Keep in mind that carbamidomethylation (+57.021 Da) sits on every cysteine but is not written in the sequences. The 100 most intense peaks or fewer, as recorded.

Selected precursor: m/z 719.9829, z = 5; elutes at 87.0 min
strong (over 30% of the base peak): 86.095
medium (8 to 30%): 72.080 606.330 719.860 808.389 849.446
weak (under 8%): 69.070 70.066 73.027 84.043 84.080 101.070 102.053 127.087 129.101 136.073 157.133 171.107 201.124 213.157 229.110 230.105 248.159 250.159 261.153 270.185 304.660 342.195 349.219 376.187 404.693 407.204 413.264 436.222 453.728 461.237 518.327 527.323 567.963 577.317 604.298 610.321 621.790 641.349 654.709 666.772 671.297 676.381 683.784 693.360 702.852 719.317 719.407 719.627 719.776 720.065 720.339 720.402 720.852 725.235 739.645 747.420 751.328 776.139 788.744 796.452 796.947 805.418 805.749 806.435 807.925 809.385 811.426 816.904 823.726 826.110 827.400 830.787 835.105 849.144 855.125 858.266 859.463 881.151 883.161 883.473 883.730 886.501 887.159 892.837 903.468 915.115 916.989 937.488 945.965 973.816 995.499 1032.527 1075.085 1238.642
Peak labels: y2 = 248.159, y4 = 436.222, y6 = 606.330, y7 = 693.360, y8 = 808.389, y8^2+ = 404.693, y9^2+ = 461.237, b14^2+ = 796.452, y1-18 = 129.101, y9-18 = 903.468, y18-17^2+ = 945.965, imm P = 70.066, imm V = 72.080, imm K-17 = 84.080, imm L/I = 86.095, imm Q = 101.070, imm E = 102.053, b14^2+ iso1 = 796.947, y8 iso1 = 809.385
Call: SKLDAQPELFIHIVPDKTNNTLSIIDSGIGMTK
Assignment confidence: 90%
Other candidates: none
Formula: C159H263N41O51S | Explained intensity: 38% | Cleavages seen: 7 of 32 | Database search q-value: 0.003 | From protein: Heat shock cognate protein 80 (L484_020213, W9RXY8) | Residues: 55-87 | Measured neutral mass: 3594.878 Da

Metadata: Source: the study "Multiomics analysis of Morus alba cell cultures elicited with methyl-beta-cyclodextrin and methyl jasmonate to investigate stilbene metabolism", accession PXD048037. Species sampled: Morus alba. Sample conditions: material: suspension culture cells; extract: total protein, phenol extraction, tryptic digest. enzyme=trypsin. The fragmentation method was CID, and the measurements were made on 6550 iFunnel Q-TOF LC/MS.